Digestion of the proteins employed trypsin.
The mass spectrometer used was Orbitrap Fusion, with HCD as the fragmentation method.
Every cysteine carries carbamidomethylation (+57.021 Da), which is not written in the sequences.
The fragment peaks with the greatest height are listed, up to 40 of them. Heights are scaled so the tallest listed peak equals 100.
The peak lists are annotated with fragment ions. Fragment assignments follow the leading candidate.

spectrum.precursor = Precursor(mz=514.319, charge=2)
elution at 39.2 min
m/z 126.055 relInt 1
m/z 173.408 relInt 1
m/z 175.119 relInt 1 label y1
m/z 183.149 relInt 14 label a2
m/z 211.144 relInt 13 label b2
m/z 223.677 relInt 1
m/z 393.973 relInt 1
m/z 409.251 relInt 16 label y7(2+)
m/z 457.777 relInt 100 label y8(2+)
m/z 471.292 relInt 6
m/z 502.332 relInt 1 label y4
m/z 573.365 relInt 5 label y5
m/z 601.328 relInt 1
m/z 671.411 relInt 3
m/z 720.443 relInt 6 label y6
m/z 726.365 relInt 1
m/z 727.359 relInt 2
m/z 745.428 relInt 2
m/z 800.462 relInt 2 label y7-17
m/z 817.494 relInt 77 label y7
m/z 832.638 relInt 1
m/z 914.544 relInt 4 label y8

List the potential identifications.
IPPFATLIR
Conf.: very high, 99%
Alternative assignments: none found